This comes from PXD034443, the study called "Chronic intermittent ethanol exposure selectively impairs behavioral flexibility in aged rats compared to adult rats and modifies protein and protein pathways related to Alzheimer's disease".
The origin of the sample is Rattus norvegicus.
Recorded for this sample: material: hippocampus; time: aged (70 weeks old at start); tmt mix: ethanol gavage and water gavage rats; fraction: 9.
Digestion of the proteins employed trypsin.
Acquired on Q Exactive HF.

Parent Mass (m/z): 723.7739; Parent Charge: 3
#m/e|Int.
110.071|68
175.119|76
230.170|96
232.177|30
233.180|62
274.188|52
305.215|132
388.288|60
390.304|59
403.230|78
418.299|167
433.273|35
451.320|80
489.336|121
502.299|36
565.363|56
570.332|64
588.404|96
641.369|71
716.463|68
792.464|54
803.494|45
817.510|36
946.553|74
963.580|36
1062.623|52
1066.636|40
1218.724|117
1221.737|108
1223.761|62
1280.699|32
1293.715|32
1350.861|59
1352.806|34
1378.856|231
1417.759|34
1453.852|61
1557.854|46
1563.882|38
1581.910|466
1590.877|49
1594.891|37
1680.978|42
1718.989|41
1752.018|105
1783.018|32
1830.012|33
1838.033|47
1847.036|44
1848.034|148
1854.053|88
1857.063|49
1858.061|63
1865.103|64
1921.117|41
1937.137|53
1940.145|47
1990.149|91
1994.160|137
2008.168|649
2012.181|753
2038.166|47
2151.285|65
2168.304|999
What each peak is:
- 305.22: whole tag
- 390.30: a_1
- 418.30: b_1
- 451.32: y_1
- 489.34: b_2
- 565.36: y_2
- 588.40: b_3
- 716.46: b_4
- 817.51: b_5
- 946.55: b_6
- 1223.76: y_5
- 1350.86: a_7
- 1352.81: y_6
- 1378.86: b_7
- 1453.85: y_7
- 1581.91: y_8
- 1680.98: y_9
- 1718.99: b_10
- 1752.02: y_10
Rank 1: [TMTpro]-IAVQTEK[TMTpro]PENK[TMTpro] (near certain)
PTMs: a TMTpro tag on the N-terminus, a TMTpro tag on K7 and a TMTpro tag on K11 | Formula: C78[13C]21H168N18[15N]6O28 | Explained intensity: 29% | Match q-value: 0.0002 | Protein's organism: Rattus norvegicus | Neutral mass: 2168.300 Da